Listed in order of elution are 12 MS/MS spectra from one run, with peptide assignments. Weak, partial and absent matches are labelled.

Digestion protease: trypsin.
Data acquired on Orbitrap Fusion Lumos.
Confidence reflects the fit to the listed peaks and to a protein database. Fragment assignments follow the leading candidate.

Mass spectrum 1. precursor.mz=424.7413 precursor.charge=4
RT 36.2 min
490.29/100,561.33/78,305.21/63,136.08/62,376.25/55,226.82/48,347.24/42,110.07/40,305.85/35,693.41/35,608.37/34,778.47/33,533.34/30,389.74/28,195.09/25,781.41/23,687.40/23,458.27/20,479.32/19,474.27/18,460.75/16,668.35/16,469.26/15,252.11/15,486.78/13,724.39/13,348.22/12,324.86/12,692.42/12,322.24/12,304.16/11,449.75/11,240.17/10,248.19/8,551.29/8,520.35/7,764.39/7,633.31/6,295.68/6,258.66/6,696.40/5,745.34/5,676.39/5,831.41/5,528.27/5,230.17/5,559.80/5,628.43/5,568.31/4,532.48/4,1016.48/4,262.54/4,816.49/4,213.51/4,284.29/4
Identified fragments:
458.27: y8²⁺
305.85: y8³⁺
486.78: y9²⁺
324.86: y9³⁺
568.31: y10²⁺
376.25: b1
490.29: b2
561.33: b3
724.39: b4
781.41: b5
469.26: b6²⁺
449.75: y8-NH3²⁺
559.80: y10-NH3²⁺
764.39: b5-NH3
460.75: b6-NH3²⁺
533.34: a3
696.40: a4
136.08: Imm-Y
305.21: cleaved tag
Plausible peptides:
1) (tmtpro)-ANAYGRGLLETAR, 0.75

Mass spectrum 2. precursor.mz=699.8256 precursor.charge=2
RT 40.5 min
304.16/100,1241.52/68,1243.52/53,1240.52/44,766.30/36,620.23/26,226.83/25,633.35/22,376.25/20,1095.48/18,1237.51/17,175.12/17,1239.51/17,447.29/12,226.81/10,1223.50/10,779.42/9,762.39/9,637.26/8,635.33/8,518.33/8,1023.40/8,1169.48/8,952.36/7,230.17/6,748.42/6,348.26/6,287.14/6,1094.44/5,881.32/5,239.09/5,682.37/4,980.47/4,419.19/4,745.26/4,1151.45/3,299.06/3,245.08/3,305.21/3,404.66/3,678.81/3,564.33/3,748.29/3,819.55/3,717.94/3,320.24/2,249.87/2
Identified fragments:
175.12: y1
304.16: y2
419.19: y3
637.26: y4
766.30: y5
881.32: y6
952.36: y7
1023.40: y8
376.25: b1
447.29: b2
518.33: b3
633.35: b4
762.39: b5
980.47: b6
1095.48: b7
287.14: y2-NH3
620.23: y4-NH3
748.29: y5-H2O
348.26: a1
245.08: int DE
305.21: cleaved tag
Plausible peptides:
1) (tmtpro)-AAADEW(diox)DER, 0.90
Calculated monoisotopic mass: 1397.6384 Da
Intensity explained: 50%

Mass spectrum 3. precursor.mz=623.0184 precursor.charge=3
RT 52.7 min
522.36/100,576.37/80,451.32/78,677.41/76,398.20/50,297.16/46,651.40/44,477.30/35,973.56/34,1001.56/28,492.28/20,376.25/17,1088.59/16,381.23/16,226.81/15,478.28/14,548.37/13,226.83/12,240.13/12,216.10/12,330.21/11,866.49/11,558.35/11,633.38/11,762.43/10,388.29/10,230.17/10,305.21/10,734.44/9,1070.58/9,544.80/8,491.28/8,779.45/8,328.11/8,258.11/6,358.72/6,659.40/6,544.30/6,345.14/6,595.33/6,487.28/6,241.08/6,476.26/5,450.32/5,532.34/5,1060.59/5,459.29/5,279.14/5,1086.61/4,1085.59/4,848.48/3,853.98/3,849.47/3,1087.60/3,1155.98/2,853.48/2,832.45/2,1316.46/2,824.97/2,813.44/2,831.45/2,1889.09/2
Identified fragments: nothing assigned
Plausible peptides: unidentified

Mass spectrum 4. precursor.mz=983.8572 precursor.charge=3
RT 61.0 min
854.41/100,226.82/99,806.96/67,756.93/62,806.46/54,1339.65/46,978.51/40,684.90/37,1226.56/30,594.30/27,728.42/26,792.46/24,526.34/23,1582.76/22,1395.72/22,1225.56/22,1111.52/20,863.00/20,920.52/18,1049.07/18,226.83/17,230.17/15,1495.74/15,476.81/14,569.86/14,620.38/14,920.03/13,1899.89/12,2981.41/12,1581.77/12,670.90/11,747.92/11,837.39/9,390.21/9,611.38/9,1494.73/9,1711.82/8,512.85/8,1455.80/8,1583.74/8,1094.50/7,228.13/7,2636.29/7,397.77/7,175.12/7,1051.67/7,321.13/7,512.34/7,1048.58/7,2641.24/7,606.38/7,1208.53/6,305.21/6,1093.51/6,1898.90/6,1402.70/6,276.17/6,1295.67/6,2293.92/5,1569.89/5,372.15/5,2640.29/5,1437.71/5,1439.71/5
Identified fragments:
175.12: y1
276.17: y2
390.21: y3
594.30: y5
854.41: y7
1111.52: y9
1225.56: y10
1437.71: y12
1494.73: y13
1581.77: y14
1898.90: y17
397.77: b2²⁺
476.81: b4²⁺
1051.67: b5
526.34: b5²⁺
569.86: b6²⁺
620.38: b7²⁺
684.90: b8²⁺
728.42: b9²⁺
756.93: b10²⁺
806.46: b11²⁺
863.00: b12²⁺
920.03: b13²⁺
1048.58: b15²⁺
837.39: y7-NH3
1093.51: y9-H2O
1094.50: y9-NH3
1208.53: y10-NH3
611.38: b7-H2O²⁺
747.92: b10-H2O²⁺
228.13: int LN
372.15: int NQQ(deam)
305.21: cleaved tag
806.96: b11²⁺ M+1
920.52: b13²⁺ M+1
1226.56: y10 M+1
1495.74: y13 M+1
1899.89: y17 M+1
Plausible peptides:
1) (tmtpro)-GK(tmtpro)GTVSTESGVLNQQ(deam)PYGFNTR, 0.80
2) (tmtpro)-GK(tmtpro)GTVSTESGVLNQ(deam)QPYGFNTR, 0.20
These differ only in where the modification sits.

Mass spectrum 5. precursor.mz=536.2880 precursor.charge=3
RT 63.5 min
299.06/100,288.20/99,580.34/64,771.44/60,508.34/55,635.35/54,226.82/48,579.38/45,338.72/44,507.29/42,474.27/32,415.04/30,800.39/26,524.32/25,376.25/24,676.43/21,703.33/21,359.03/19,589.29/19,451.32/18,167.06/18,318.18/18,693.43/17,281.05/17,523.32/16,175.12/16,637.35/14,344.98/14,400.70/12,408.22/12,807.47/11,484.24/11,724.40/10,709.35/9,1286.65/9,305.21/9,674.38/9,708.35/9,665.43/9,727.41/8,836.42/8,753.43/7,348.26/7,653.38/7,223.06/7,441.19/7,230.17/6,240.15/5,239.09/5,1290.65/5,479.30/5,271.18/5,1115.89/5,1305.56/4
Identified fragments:
175.12: y1
288.20: y2
474.27: y4
589.29: y5
703.33: y6
800.39: y7
400.70: y7²⁺
376.25: b1
523.32: b2
580.34: b3
693.43: b4
807.47: b5
271.18: y2-NH3
348.26: a1
665.43: a4
318.18: int FGL
305.21: cleaved tag
Plausible peptides:
1) (tmtpro)-AFGLNPNN(deam)GELR, 0.98
Calculated monoisotopic mass: 1605.8436 Da
Intensity explained: 34%

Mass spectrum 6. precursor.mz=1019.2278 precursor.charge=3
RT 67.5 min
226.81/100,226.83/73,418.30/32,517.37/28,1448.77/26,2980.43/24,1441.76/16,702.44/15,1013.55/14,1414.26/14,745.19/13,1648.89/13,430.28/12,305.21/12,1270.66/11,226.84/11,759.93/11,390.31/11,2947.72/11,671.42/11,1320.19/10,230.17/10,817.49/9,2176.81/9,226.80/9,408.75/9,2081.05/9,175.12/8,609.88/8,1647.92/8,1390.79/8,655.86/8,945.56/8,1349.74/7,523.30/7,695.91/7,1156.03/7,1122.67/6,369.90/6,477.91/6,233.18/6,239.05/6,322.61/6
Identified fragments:
175.12: y1
430.28: y4
671.42: y6
609.88: y8²⁺
1390.79: y10
695.91: y10²⁺
418.30: b1
517.37: b2
702.44: b4
390.31: a1
1013.55: precursor-NH3³⁺
305.21: cleaved tag
Plausible peptides:
1) (tmtpro)-LVGQNQTYTVQEGDK(tmtpro)N(deam)LQAIAR, 0.85
Calculated monoisotopic mass: 3054.6595 Da
Intensity explained: 26%

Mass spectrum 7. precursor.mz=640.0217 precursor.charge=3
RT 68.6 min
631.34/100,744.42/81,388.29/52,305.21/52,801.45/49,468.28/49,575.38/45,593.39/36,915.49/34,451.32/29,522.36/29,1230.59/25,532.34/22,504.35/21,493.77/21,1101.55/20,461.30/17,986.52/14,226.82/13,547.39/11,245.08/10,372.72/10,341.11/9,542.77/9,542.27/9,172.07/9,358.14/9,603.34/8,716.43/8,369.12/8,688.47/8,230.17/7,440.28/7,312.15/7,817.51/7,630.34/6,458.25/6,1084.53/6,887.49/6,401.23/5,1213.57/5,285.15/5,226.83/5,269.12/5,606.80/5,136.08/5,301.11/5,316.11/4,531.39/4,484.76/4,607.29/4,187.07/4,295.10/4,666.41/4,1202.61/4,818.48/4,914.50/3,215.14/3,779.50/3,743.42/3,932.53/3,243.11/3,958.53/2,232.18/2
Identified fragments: nothing assigned
Plausible peptides: no peptide assigned

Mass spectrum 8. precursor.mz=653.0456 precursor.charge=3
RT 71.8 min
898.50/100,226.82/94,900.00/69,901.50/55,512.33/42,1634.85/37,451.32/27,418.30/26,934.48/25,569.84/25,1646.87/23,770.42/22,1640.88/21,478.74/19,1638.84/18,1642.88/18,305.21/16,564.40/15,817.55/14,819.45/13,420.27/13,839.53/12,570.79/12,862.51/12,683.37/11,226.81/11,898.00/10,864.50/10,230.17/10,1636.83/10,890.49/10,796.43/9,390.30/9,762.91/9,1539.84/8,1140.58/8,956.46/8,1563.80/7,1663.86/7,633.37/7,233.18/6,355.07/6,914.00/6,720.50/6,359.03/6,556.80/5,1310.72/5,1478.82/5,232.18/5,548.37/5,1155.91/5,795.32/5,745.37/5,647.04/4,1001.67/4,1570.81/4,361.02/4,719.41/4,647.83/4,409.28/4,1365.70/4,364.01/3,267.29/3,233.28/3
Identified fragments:
451.32: y1
564.40: y2
720.50: y4
817.55: y5
409.28: y5²⁺
1001.67: y7
569.84: y8²⁺
1310.72: y10
1539.84: y12
770.42: y12²⁺
418.30: b1
819.45: b5
956.46: b6
1140.58: b8
390.30: a1
647.04: precursor-H2O³⁺
305.21: cleaved tag
Plausible peptides:
1) (tmtpro)-ITQGDDLAPGVLK(tmtpro) with a sodium ion in place of a proton (+21.982 Da) (unlocalised), 0.90

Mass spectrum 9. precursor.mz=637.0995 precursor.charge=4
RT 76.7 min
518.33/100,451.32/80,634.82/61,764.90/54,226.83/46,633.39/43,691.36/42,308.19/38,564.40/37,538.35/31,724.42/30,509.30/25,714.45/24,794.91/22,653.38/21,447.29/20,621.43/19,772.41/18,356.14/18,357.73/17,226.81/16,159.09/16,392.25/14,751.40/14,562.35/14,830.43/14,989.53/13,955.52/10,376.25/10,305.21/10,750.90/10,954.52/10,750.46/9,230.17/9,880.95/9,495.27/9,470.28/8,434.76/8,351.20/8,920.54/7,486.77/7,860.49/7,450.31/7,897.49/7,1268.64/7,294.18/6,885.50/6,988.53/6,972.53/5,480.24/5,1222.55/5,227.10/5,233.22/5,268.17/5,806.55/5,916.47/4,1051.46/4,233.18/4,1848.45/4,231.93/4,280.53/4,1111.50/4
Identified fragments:
451.32: y1
538.35: y2
653.38: y3
724.42: y4
920.54: y6
509.30: y7²⁺
751.40: y11²⁺
794.91: y12²⁺
830.43: y13²⁺
880.95: y14²⁺
916.47: y15²⁺
376.25: b1
447.29: b2
518.33: b3
714.45: b5
1268.64: b11
268.17: int APV
294.18: int PPV
480.24: int PPVAD
305.21: cleaved tag
Plausible peptides:
1) (tmtpro)-AAAPVATASSDIFPPVADSK(tmtpro) plus a sodium ion in place of a proton (+21.982 Da), site not determined, 0.90

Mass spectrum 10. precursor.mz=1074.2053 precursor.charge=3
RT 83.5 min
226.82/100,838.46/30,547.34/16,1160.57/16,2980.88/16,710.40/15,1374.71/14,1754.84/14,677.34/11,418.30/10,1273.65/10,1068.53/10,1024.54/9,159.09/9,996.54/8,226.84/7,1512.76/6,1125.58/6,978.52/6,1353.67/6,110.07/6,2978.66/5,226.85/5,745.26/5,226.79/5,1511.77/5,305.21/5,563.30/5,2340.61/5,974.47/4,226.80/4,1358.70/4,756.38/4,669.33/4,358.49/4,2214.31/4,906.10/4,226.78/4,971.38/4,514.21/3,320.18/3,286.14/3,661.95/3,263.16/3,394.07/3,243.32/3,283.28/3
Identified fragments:
1160.57: y11
1273.65: y12
1374.71: y13
1511.77: y14
756.38: y14²⁺
1754.84: y17
418.30: b1
547.34: b2
710.40: b3
838.46: b4
1024.54: b5
1125.58: b6
1353.67: b8
974.47: b14²⁺
996.54: a5
1068.53: precursor-NH3³⁺
286.14: int IGD
110.07: Imm-H
159.09: Imm-W
305.21: cleaved tag
Plausible peptides:
1) (tmtpro)-LEYQWTNNIGDAHTIGTRPDNGMLSL, 0.90
Calculated monoisotopic mass: 3219.5944 Da
Intensity explained: 47%
Specificity: one end was not made by the enzyme

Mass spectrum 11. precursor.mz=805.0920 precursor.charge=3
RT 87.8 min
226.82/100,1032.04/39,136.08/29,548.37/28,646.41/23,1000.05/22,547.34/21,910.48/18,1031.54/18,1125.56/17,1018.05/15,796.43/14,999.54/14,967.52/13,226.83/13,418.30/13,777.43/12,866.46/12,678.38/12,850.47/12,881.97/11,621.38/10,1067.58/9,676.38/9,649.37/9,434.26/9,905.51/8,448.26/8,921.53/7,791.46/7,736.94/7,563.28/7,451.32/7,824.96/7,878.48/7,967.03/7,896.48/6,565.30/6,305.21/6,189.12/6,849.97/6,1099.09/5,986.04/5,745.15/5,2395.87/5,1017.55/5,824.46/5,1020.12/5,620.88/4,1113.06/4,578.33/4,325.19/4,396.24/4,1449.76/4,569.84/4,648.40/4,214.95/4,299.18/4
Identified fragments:
189.12: y2
418.30: b1
547.34: b2
646.41: b3
620.88: b8²⁺
824.46: b11²⁺
881.97: b12²⁺
910.48: b13²⁺
967.03: b14²⁺
1031.54: b15²⁺
1113.06: b16²⁺
136.08: Imm-Y
305.21: cleaved tag
824.96: b11²⁺ M+1
967.52: b14²⁺ M+1
1032.04: b15²⁺ M+1
Plausible peptides:
1) (tmtpro)-IEVPEVLRPYM(ox)N(deam)GLEYIG, 0.90
Calculated monoisotopic mass: 2412.2571 Da
Intensity explained: 33%

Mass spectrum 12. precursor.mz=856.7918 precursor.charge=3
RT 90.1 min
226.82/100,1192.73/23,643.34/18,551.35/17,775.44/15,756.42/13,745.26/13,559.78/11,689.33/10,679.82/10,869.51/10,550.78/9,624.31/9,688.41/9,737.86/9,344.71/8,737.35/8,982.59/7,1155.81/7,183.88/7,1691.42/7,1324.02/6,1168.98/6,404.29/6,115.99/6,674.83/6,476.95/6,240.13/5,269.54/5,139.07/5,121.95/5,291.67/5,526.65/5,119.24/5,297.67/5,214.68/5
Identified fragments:
643.34: y5
756.42: y6
869.51: y7
982.59: y8
1192.73: y10
404.29: b1
551.35: b2
688.41: b3
344.71: b3²⁺
775.44: b4
559.78: b7²⁺
624.31: b8²⁺
737.35: b10²⁺
550.78: b7-H2O²⁺
679.82: b9-H2O²⁺
737.86: b10²⁺ M+1
Plausible peptides:
1) (tmtpro)-VFHSPMN(deam)EEPLLLIPEELR, 0.95
Calculated monoisotopic mass: 2567.3630 Da
Intensity explained: 45%